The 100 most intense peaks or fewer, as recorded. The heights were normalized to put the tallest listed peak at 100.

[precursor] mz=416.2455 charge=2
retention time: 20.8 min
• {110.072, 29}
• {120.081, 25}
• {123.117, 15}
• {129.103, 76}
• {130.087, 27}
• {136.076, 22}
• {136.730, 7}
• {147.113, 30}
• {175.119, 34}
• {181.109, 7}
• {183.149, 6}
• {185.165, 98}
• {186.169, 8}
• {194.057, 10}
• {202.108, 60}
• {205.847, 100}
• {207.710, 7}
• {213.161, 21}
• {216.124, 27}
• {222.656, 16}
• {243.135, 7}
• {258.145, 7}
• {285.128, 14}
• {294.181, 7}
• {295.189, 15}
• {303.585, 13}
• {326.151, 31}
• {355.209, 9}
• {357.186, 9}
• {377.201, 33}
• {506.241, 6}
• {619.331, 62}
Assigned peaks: 147.113 -> y1 +K, 377.201 -> y3 +TE, 506.241 -> y4 +E, 619.331 -> y5 +L, 213.161 -> b2 +LV, 129.103 -> y1-H2O, 130.087 -> y1-NH3, 258.145 -> y2-H2O, 185.165 -> a2, 186.169 -> a2 isotope
Potential peptides:
  LVLETEK	fairly high, 95%
Elemental formula: C37H66N8O13
Theoretical neutral mass: 830.4749 Da
Bond coverage: 4 of 6
Order taken from the database: L1-V2, T5-E6

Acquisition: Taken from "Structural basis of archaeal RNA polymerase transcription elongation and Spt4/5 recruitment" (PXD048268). Sample origin: Pyrococcus furiosus. Recorded for this sample: material: His-tag affinity eluate from cell lysate; genotype: His-tagged rpoD (RNA polymerase subunit D); treatment: pulldown bait: His-tagged RNA polymerase; time: 12 hours growth; medium: half-strength SME with yeast extract, peptone, pyruvate; setting: 95 °C, anaerobic. Peptides were generated by digestion with trypsin. The instrument used was Q Exactive HF.